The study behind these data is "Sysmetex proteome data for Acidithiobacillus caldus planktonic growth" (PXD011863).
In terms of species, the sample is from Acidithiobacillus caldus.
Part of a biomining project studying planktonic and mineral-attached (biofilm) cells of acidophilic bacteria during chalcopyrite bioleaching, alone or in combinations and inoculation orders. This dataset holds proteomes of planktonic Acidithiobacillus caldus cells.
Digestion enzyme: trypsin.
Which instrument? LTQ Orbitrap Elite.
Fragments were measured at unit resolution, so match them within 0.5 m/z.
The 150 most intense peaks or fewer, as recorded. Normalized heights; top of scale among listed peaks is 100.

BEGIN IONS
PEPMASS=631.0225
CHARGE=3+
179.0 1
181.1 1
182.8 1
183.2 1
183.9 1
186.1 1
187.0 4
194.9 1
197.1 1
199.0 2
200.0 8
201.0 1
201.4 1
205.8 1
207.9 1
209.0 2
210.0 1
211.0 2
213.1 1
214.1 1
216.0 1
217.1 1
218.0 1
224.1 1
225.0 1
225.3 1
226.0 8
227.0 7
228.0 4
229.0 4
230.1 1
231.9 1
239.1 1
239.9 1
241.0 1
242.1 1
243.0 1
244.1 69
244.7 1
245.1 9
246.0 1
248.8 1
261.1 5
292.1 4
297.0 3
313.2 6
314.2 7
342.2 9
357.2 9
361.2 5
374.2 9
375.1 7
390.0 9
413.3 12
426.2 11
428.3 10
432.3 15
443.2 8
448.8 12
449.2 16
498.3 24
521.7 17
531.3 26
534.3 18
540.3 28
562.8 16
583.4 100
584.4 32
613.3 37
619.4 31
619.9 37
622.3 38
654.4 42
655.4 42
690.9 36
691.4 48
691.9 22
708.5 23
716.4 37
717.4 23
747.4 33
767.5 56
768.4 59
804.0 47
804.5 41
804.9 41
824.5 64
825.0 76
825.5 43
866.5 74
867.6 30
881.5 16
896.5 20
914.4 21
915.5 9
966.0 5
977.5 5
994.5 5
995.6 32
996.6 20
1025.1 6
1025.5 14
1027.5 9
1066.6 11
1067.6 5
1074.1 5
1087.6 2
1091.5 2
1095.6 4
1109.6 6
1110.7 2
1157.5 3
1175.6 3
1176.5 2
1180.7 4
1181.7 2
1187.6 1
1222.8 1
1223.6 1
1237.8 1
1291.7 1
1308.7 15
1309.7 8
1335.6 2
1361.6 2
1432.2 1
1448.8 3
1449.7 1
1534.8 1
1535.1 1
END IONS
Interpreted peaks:
200.0 b2
244.1 y2
292.1 y5^2
313.2 b3
357.2 y3
413.3 y7^2
426.2 b4
449.2 y8^2
498.3 b9^2
562.8 y10^2
583.4 y5
584.4 y5 iso1
619.4 y11^2
654.4 b6
767.5 b7
824.5 b15^2
825.5 y7
866.5 b8
867.6 b8 iso1
896.5 y8
977.5 b9-18
995.6 b9
996.6 b9 iso1
1025.5 y9
1066.6 b10
1067.6 b10 iso1
1180.7 b11
1181.7 b11 iso1
1308.7 b12
1309.7 b12 iso1
1448.8 y13-17
1449.7 y13-17 iso1
1534.8 b14
Possible peptides:
#1 AQILDLLVEANQPELPK - 99%
Theoretical neutral mass: 1890.0462 Da; Share of listed intensity explained: 44%; Bonds covered: 12 of 16; Residues whose order the peaks leave open: A1-Q2, D5-L6, P13-E14, P16-K17